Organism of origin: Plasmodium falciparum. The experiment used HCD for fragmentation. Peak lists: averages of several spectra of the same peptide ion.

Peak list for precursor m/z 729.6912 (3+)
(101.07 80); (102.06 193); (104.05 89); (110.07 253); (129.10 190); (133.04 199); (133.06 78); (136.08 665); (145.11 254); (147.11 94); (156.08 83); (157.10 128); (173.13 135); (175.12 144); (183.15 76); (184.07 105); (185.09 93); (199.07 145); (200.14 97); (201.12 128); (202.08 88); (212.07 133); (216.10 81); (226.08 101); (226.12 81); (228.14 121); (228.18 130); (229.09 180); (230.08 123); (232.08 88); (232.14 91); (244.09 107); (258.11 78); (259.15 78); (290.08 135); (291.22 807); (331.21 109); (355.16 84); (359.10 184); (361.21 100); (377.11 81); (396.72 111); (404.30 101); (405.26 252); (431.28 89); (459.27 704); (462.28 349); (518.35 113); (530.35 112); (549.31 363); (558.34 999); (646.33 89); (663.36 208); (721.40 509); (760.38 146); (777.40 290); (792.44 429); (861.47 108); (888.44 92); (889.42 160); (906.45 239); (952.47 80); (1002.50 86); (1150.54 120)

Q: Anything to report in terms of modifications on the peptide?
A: Yes. The peptide carries the following: an iTRAQ 4-plex tag on the N-terminus, carbamidomethylation on C7 and an iTRAQ 4-plex tag on K17.

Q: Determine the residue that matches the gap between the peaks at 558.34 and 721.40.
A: Here the gap is 163.06, a match for tyrosine (Y) with its residue mass of 163.06.

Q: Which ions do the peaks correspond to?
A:
- y1, 291.22
- y2, 405.26
- y3, 462.28
- y4, 549.31
- y5, 663.36
- y6, 777.40
- y7, 906.45
- b1, 232.14
- b2, 331.21
- b3, 459.27
- b4, 558.34
- b5, 721.40
- b6, 792.44
- b7, 952.47
- y5-NH3, 646.33
- y6-NH3, 760.38
- y7-H2O, 888.44
- y7-NH3, 889.42
- y8-NH3, 1002.50
- b9-H2O, 1150.54
- a3, 431.28
- a4, 530.35
- SL-CO internal, 173.13
- NS-H2O internal, 184.07
- VQ-CO internal, 200.14
- SL internal, 201.12
- NS internal, 202.08
- EN-CO internal, 216.10
- EN-H2O internal, 226.08
- VQ internal, 228.14
- NN internal, 229.09
- AC[Carbamidomethyl] internal, 232.08
- EN internal, 244.09
- C[Carbamidomethyl]E internal, 290.08
- C[Carbamidomethyl]ES-H2O internal, 359.10
- C[Carbamidomethyl]ES internal, 377.11
- immonium Q, 101.07
- immonium E, 102.06
- immonium C(cam), 133.04
- immonium Y, 136.08
- whole tag, 145.11

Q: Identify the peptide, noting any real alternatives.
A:
1. [iTRAQ4plex]-SVQVYAC[Carbamidomethyl]ESLENNSGNK[iTRAQ4plex] | near certain

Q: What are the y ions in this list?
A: y1, y2, y3, y4, y5, y6 and y7.

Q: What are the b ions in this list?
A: b1, b2, b3, b4, b5, b6 and b7.

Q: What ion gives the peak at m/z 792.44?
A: The peak at m/z 792.44 is b6: the first 6 residues (SVQVYA), charge 1+.